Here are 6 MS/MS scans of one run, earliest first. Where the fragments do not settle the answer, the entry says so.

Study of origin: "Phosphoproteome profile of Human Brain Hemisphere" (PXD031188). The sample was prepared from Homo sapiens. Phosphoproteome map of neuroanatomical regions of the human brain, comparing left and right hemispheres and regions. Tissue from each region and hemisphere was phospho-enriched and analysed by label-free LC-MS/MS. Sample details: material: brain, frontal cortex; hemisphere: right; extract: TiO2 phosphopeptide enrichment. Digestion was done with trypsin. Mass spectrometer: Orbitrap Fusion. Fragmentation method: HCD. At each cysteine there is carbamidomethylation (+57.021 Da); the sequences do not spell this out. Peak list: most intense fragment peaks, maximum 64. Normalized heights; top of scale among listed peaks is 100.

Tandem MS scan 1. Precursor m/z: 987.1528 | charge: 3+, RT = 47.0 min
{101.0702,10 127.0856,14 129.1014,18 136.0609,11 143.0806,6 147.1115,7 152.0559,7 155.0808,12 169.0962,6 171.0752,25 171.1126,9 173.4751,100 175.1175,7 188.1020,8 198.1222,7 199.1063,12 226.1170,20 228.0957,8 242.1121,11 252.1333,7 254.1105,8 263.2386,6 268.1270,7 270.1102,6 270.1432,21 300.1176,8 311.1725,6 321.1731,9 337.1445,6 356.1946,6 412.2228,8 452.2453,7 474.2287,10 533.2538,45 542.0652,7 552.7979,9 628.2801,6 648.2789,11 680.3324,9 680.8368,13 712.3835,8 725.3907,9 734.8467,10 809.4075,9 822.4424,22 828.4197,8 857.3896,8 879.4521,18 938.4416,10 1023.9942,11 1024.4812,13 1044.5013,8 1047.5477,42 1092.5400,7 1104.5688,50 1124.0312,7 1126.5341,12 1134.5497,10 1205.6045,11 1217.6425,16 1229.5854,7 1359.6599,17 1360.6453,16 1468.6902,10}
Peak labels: 101.07 [immonium Q]; 129.10 [y1-H2O]; 147.11 [y1]; 171.11 [a2]; 199.11 [b2]; 252.13 [b3-H2O]; 270.14 [b3]; 300.12 [int PDS]; 321.17 [y3]; 452.25 [b5-H3PO4]; 533.25 [y5]; 648.28 [y6]; 680.33 [y13++]; 680.84 [y13++ isotope]; 1092.54 [y20++]; 1134.55 [y11]; 1359.66 [y13]
Top candidate: TPALS[+79.9663]PQRPLTTQQPQSGTLKDPDSSK at M+1
P(correct): 45%
Competing matches: TPALSPQRPLT[+79.9663]TQQPQ[+0.9840]SGTLKDPDSSK 10%; TPALSPQRPLT[+79.9663]TQ[+0.9840]QPQSGTLKDPDSSK 10%; TPALSPQ[+0.9840]RPLT[+79.9663]TQQPQSGTLKDPDSSK 10%

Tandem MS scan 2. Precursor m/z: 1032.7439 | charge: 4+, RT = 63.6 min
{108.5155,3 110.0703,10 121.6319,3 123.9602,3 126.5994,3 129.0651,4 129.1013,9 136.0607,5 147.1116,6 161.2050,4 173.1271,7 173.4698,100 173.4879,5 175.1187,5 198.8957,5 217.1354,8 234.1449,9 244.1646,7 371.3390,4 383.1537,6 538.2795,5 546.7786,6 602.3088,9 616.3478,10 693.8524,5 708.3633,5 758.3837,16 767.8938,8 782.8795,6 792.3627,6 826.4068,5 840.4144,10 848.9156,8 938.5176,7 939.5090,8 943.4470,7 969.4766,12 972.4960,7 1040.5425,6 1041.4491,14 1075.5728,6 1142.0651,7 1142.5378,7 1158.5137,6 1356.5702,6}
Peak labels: 110.07 [immonium H]; 129.10 [y1-H2O]; 147.11 [y1]; 173.13 [a2]; 244.16 [y2]; 538.28 [b10++]; 602.31 [b11++]; 708.36 [b13-NH3++]; 758.38 [b14-H2O++]; 840.41 [b15-NH3++]; 848.92 [b15++]; 938.52 [b9]; 943.45 [y9-H3PO4]; 969.48 [b17++]; 1040.54 [b19++]; 1041.45 [y9]; 1075.57 [b10]; 1356.57 [y12]
Top candidate: SIGQRPLGEHQTQTYLQAASDVPVGHSLDPAANYNS[+79.9663]PK at M+1
P(correct): 80%
Competing matches: SIGQRPLGEHQTQTYLQAASDVPVGHSLDPAANY[+79.9663]NSPK at M+1 5%
The site of the modification is ambiguous.

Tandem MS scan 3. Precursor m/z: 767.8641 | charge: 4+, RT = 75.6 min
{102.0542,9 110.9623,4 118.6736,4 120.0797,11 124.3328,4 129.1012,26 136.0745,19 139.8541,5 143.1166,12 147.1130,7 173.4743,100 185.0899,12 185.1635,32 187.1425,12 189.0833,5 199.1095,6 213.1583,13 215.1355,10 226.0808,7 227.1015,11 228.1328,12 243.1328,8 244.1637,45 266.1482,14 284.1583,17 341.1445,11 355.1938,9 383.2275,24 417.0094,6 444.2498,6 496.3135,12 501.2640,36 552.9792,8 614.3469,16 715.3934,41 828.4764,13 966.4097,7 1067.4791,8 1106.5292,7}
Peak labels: 102.05 [immonium E]; 129.10 [y1-H2O]; 147.11 [y1]; 185.16 [a2]; 213.16 [b2]; 244.16 [y2]; 266.15 [int PSV-H2O]; 284.16 [int PSV]; 355.19 [y3-H2O]; 383.23 [int PSVV]; 496.31 [b5]; 501.26 [y5]; 614.35 [y6]; 715.39 [y7]; 828.48 [y8]; 1067.48 [y20-H3PO4++]
Top candidate: VIPSVVIEPAS[+79.9663]N[+0.9840]HEEEGENEITIGAEPK
P(correct): 50%
Competing matches: VIPSVVIEPAS[+79.9663]NHEEEGEN[+0.9840]EITIGAEPK 40%

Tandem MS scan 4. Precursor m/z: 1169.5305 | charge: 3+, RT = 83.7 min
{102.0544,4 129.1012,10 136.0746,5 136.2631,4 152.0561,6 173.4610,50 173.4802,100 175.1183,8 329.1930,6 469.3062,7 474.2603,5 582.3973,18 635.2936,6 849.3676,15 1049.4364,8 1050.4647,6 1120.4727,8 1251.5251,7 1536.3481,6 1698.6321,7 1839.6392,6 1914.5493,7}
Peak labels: 102.05 [immonium E]; 175.12 [y1]; 469.31 [b5]; 474.26 [y4]; 582.40 [b6]; 849.37 [y7]; 1049.44 [y9]; 1120.47 [y10]
Top candidate: KLGGLLPPGGEGGPEATVVS[+79.9663]DEDEAAEMEDEAVR at M+2
P(correct): 40%
Competing matches: KLGGLLPPGGEGGPEAT[+79.9663]VVSDEDEAAEMEDEAVR at M+2 20%
The site of the modification is ambiguous.

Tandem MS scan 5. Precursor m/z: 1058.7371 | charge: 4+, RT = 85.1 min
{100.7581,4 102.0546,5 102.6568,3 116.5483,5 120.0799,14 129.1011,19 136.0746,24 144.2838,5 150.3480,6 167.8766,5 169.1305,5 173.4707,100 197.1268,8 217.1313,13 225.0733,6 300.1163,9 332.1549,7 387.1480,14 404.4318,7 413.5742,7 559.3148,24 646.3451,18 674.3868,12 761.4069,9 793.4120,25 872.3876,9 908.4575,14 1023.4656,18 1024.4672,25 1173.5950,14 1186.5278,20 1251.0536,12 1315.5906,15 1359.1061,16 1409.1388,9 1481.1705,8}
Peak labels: 102.05 [immonium E]; 120.08 [immonium F]; 136.07 [immonium Y]; 300.12 [int PSD]; 332.15 [int PFS]; 387.15 [int SPSD]; 559.31 [y5]; 646.35 [y6]; 674.39 [b6]; 761.41 [b7]; 793.41 [y7]; 908.46 [y8]; 1023.47 [y9]; 1024.47 [y9 isotope]; 1173.60 [b11]; 1186.53 [y10]; 1251.05 [y23-H3PO4++]; 1315.59 [y11]
Top candidate: VKEFGISPSDIPFSQGSGSRPDLS[+79.9663]PSYEYDDFSPSVTR at M+1
P(correct): 55%
Competing matches: VKEFGISPSDIPFSQGS[+79.9663]GSRPDLSPSYEYDDFSPSVTR at M+1 10%; VKEFGISPSDIPFSQGSGS[+79.9663]RPDLSPSYEYDDFSPSVTR at M+1 10%; VKEFGISPSDIPFSQGSGSRPDLSPS[+79.9663]YEYDDFSPSVTR at M+1 10%
The site of the modification is ambiguous.

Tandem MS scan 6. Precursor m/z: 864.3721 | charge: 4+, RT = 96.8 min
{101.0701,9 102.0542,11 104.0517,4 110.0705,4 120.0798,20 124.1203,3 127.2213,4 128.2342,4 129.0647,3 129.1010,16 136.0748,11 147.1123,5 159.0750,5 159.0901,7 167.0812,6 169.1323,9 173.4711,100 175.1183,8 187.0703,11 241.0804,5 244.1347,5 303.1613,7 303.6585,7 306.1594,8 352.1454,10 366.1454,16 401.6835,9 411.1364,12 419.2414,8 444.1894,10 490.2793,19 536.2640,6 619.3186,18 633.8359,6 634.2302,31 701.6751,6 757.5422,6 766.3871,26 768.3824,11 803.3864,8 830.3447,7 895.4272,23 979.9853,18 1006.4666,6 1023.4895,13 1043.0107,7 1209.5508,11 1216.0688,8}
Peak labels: 101.07 [immonium Q]; 102.05 [immonium E]; 104.05 [immonium M]; 120.08 [immonium F]; 159.08 [int GT]; 159.09 [immonium W]; 175.12 [y1]; 187.07 [int GE]; 306.16 [y2]; 366.15 [b7-H3PO4++]; 411.14 [b3]; 419.24 [y3]; 444.19 [b9-H3PO4++]; 490.28 [y4]; 619.32 [y5]; 634.23 [b6-H3PO4]; 766.39 [y6]; 830.34 [b8-H3PO4]; 895.43 [y7]; 979.99 [y16++]; 1006.47 [y8-NH3]; 1023.49 [y8]; 1043.01 [y18-H3PO4++]; 1209.55 [y10]
Top candidate: SRS[+79.9663]PGS[+79.9663]PVGEGTGS[+79.9663]PPKWQIGEQEFEALMR
P(correct): 80%
Competing matches: S[+79.9663]RSPGS[+79.9663]PVGEGTGS[+79.9663]PPKWQIGEQEFEALMR 15%
The site of the modification is ambiguous.